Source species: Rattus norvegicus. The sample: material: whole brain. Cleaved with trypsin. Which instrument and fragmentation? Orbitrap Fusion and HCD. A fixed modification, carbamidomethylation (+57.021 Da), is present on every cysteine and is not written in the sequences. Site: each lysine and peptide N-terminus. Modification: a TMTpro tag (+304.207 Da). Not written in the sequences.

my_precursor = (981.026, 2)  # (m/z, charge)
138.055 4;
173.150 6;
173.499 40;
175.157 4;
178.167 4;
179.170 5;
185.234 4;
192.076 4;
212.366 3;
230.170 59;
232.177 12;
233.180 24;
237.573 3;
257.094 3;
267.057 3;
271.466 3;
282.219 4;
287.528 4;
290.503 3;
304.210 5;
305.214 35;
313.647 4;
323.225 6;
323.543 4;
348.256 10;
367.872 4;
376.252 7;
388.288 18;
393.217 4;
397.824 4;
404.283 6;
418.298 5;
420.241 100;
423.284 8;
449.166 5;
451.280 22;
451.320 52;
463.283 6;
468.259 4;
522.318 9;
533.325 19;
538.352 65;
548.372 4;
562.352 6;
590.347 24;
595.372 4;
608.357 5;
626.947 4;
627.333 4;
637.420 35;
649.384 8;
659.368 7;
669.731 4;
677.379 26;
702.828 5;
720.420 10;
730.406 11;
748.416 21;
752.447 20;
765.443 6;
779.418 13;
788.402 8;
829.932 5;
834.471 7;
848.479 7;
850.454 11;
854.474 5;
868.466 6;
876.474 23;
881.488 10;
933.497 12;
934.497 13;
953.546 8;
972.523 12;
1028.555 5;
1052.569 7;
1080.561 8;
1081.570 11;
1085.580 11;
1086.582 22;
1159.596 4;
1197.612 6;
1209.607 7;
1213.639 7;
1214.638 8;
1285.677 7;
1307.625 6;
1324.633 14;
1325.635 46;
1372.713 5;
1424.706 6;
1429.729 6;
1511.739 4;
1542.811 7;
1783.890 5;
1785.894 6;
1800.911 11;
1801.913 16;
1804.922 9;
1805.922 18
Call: DLGSAQGFEDVSK, high
Mods: only the fixed ones
Chemical formula: C73[13C]14H139N17[15N]4O29
Theoretical neutral mass: 1960.0399 Da
Explained intensity: 48%
Peak annotations:
  451.320 y1
  538.352 y2
  637.420 y3
  752.447 y4
  881.488 y5
  1028.555 y6
  1085.580 y7
  1213.639 y8
  420.241 b1
  533.325 b2
  590.347 b3
  677.379 b4
  748.416 b5
  876.474 b6
  933.497 b7
  1080.561 b8
  1209.607 b9
  1324.633 b10
  659.368 b4-H2O
  730.406 b5-H2O
  562.352 a3
  649.384 a4
  720.420 a5
  848.479 a6
  1052.569 a8
  449.166 int(GFED)
  305.214 cleaved tag
  934.497 b7 M+1
  1214.638 y8 M+1